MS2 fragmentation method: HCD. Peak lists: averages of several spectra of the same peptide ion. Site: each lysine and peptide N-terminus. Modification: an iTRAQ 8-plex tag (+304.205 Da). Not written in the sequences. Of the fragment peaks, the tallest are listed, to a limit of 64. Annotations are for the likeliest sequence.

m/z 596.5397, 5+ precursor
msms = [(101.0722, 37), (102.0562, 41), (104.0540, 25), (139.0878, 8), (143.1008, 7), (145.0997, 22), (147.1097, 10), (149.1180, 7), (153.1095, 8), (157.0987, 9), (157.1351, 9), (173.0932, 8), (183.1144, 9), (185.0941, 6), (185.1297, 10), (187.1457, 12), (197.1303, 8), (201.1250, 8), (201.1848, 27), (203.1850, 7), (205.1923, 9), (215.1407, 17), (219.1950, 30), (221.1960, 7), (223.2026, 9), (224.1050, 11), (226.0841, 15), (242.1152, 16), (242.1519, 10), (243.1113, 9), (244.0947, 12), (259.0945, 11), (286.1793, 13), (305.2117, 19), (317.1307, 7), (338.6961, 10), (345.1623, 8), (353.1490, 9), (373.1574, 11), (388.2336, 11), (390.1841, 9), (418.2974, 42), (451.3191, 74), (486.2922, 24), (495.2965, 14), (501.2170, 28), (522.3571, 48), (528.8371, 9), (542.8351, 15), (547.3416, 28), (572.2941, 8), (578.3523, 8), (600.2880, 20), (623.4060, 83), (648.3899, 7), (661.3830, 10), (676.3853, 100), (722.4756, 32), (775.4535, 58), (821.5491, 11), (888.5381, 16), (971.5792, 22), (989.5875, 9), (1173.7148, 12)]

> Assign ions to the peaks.
y1 at 451.3191 | y2 at 522.3571 | y3 at 623.4060 | y4 at 722.4756 | y5 at 821.5491 | y10(2+) at 661.3830 | b1 at 418.2974 | b2 at 547.3416 | b3 at 676.3853 | b4 at 775.4535 | b5 at 888.5381 | b6 at 989.5875 | b8 at 1173.7148 | b6-H2O at 971.5792 | a3 at 648.3899 | int(TA-CO) at 145.0997 | int(PS-CO) at 157.0987 | int(LA-CO) at 157.1351 | int(TA) at 173.0932 | int(VT-H2O) at 183.1144 | int(PS) at 185.0941 | int(LA) at 185.1297 | int(LT-CO) at 187.1457 | int(LT-H2O) at 197.1303 | int(VT) at 201.1250 | int(LT) at 215.1407 | int(PSG-H2O) at 224.1050 | int(NE-H2O) at 226.0841 | int(PSG) at 242.1152 | int(LQ) at 242.1519 | int(QN) at 243.1113 | int(NE) at 244.0947 | int(EE) at 259.0945 | int(TLA) at 286.1793 | int(GMQ) at 317.1307 | int(PSGM) at 373.1574 | int(PSGMQ) at 501.2170 | int(PSGMQV) at 600.2880 | Q immonium at 101.0722 | E immonium at 102.0562 | M immonium at 104.0540 | whole tag at 305.2117

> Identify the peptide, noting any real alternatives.
IEEVLTLALQNEPSGMQVVTAK [very high, 99%]

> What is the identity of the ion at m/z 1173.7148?
m/z 1173.7148 is identified as b8, representing the first 8 residues (IEEVLTLA), charge 1+.